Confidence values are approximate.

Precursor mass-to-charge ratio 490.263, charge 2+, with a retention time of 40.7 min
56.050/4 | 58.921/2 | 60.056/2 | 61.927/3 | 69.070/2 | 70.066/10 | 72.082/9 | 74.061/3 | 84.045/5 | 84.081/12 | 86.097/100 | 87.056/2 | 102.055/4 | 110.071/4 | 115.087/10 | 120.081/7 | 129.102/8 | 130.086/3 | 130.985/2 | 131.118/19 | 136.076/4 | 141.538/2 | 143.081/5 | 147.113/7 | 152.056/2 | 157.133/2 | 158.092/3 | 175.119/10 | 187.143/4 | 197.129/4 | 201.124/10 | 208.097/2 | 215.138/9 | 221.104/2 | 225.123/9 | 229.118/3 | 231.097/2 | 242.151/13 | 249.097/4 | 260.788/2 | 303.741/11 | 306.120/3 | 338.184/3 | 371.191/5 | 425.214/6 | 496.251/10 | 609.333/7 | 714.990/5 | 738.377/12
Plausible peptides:
  LQEIASYR (prob. 0.99)
Formula: C43H70N12O14
Intensity explained: 51%
Organism: Fructobacillus tropaeoli
Neutral mass: 978.511 Da
Peaks accounted for: 175.119 [y1], 338.184 [y2], 425.214 [y3], 496.251 [y4], 609.333 [y5], 738.377 [y6], 242.151 [b2], 371.191 [b3], 158.092 [y1-17], 225.123 [b2-17], 84.045 [imm. E-18], 86.097 [imm. L/I], 102.055 [imm. E], 136.076 [imm. Y]

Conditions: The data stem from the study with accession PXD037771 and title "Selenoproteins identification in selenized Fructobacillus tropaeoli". The sample was sourced from Fructobacillus tropaeoli. The sample: strain: CRL 2034; material: cell-free extract; medium: MRSf; time: 24 h growth; extract: size-exclusion chromatography selenium peak fraction, trypsin digest. Proteolysis was carried out with trypsin. Setup: Q Exactive HF, HCD.